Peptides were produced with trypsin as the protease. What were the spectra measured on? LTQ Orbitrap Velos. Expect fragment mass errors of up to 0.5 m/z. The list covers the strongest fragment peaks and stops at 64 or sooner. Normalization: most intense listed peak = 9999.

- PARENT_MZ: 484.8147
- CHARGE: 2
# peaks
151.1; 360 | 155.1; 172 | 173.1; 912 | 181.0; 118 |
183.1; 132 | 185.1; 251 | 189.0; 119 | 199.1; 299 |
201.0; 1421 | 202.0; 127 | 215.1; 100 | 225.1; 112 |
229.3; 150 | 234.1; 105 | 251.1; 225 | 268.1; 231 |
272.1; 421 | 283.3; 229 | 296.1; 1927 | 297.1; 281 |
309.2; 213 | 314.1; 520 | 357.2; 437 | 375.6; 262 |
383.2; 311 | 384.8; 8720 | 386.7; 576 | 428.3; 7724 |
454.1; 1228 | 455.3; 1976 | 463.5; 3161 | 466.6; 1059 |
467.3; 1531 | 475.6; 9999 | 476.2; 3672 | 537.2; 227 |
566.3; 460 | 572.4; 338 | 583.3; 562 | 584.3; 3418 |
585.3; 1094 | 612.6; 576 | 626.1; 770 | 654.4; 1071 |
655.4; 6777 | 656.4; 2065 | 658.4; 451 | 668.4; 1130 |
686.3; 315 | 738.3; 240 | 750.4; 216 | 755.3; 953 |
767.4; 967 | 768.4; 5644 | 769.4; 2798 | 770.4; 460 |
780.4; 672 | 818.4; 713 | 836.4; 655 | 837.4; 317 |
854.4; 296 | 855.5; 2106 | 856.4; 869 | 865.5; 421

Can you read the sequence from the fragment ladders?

Since the precursor at m/z 484.8147 has charge 2+, its neutral mass is 967.615 Da.

Here is the y series, read from the C-terminus and starting from water plus a proton (19.018):
y? 151.1: +132.1 = residues not identified by this step
y? 283.3: +132.2 = residues not identified by this step
y? 455.3: +172.0 = a gap, perhaps A + T, or D + G
y? 584.3: +129.0 = E
y? 655.4: +71.1 = A
y? 768.4: +113.0 = L/I
y? 855.5: +87.1 = S
The last y ion falls 113.1 short of MH+, which corresponds to L/I

b series, N-terminal end first, starting from the mass of a proton (1.007):
b2 201.0: +200.0 = a gap, perhaps A + E, or L/I + S, or T + V
b3 314.1: +113.1 = L/I
b? 585.3: +271.2 = a gap, perhaps D + R
b? 686.3: +101.0 = T
b? 818.4: +132.1 = residues not identified by this step
From the final b ion to the full peptide (MH+, water subtracted): 132.2 = residues not identified by this step

Given the precursor mass, the b ion at 585.3 and the y ion at 455.3 break bonds that are 71.0 apart: A

These steps get as far as LSLAEAT(132.1 Da)(132.1 Da), leaving the gaps open. Each L may be isoleucine.

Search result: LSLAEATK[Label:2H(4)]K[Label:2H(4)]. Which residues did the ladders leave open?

132.1: K[Label:2H(4)], 132.120 by calculation
132.1: K[Label:2H(4)], 132.120 by calculation
Calculated mass 967.615 Da; observed 967.615 Da.

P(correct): 99%
Ions assigned:
y1	151.1
a2	173.1
b2	201.0
y2	283.3
b3-H2O	296.1
b3	314.1
a4	357.2
y7(2+)	384.8
y8(2+)	428.3
y4	455.3
p-H2O(2+)	475.6
y5-H2O	566.3
y5	584.3
b6	585.3
y6	655.4
y6 isotope	656.4
a7	658.4
b7-H2O	668.4
b7	686.3
y7-H2O	750.4
y7	768.4
y7 isotope	769.4
b8	818.4
y8	855.5
y8 isotope	856.4